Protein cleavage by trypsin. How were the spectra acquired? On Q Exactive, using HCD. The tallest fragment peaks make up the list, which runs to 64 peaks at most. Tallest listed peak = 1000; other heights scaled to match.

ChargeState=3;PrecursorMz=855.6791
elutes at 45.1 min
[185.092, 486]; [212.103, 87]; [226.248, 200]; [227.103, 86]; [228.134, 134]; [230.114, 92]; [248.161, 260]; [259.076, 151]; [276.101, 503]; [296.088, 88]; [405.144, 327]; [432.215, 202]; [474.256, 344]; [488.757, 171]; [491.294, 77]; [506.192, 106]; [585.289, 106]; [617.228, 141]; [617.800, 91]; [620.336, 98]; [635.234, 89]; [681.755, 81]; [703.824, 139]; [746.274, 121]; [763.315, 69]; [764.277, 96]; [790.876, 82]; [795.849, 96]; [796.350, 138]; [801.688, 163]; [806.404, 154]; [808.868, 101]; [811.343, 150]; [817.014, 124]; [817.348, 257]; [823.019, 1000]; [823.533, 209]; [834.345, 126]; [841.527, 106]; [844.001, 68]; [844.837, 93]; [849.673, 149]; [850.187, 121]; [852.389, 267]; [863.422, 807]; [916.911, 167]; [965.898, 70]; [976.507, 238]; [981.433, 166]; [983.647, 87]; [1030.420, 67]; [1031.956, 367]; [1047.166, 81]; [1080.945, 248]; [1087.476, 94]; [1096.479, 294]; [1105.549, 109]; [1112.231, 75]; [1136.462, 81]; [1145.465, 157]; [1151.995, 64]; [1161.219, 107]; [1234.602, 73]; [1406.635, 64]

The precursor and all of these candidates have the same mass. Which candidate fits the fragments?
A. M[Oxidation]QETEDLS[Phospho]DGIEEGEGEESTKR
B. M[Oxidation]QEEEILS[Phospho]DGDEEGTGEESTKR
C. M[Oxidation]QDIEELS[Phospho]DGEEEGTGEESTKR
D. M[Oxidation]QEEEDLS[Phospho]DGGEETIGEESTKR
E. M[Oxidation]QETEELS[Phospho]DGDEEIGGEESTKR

E, sequence M[Oxidation]QETEELS[Phospho]DGDEEIGGEESTKR. Matched ions (b and y): 11 for A, 7 for B, 5 for C, 7 for D and 22 for E.

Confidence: 99%
Peak identities:
mz,ion
212.10,b(2)-CH4SO
228.13,int IGG
259.08,b(2)-NH3
276.10,b(2)
405.14,b(3)
432.22,y(8)(2+)
488.76,y(9)(2+)
491.29,y(4)
506.19,b(4)
617.23,b(5)-H2O
617.80,y(11)(2+)
620.34,y(5)
635.23,b(5)
703.82,y(13)(2+)
764.28,b(6)
795.85,y(15)-H3PO4(2+)
796.35,y(15)-H3PO4(2+) isotope
806.40,y(7)
823.02,precursor-H3PO4(3+)
834.35,precursor-CH4SO(3+)
844.84,y(15)(2+)
849.67,precursor-H2O(3+)
852.39,y(16)-H3PO4(2+)
863.42,y(8)
916.91,y(17)-H3PO4(2+)
965.90,y(17)(2+)
976.51,y(9)
981.43,y(18)-H3PO4(2+)
1030.42,y(18)(2+)
1031.96,y(19)-H3PO4(2+)
1080.95,y(19)(2+)
1096.48,y(20)-H3PO4(2+)
1105.55,y(10)
1136.46,y(20)-H2O(2+)
1145.47,y(20)(2+)
1234.60,y(11)
1406.64,y(13)